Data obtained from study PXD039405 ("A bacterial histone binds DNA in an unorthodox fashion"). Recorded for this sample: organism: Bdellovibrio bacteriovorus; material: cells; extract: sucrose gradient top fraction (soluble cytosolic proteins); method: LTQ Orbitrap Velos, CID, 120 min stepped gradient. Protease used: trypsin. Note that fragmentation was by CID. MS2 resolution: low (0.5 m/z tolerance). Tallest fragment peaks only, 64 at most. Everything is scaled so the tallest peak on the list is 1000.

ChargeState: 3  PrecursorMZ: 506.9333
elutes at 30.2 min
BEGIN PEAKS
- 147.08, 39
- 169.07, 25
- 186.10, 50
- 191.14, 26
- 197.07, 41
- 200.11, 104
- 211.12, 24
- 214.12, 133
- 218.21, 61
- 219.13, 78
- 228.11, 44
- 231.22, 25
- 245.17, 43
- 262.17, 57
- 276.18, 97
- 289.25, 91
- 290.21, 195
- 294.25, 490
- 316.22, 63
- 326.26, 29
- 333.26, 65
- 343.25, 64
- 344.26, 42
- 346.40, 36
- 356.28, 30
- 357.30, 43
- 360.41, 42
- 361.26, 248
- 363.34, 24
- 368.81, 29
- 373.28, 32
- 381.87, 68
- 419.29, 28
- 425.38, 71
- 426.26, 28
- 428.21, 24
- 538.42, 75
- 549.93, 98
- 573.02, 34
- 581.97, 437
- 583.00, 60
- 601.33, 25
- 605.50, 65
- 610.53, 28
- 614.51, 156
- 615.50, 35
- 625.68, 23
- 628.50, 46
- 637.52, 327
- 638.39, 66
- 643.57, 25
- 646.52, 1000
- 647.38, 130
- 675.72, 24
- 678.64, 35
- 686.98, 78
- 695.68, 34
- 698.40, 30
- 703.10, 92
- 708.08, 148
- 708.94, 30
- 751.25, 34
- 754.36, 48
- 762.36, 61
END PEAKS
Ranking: {"NLESGKKPEM[Oxidation]IEK": "very high"}
Calculated monoisotopic mass: 1517.7759 Da
Backbone bonds with an ion: 6 of 12
Source protein: Elongation factor Ts (tsf, P61331)
Protein's organism: Bdellovibrio bacteriovorus
Measured neutral mass: 1517.778 Da
Residues the ladder does not order: S4-K7, P8-I11
Peak annotations: {"646.52": "y11++", "581.97": "y10++", "637.52": "y11-H2O++", "200.11": "a2+", "276.18": "y2+", "703.10": "y12++", "762.36": "y6+", "228.11": "b2+", "357.30": "b3+", "147.08": "y1+"}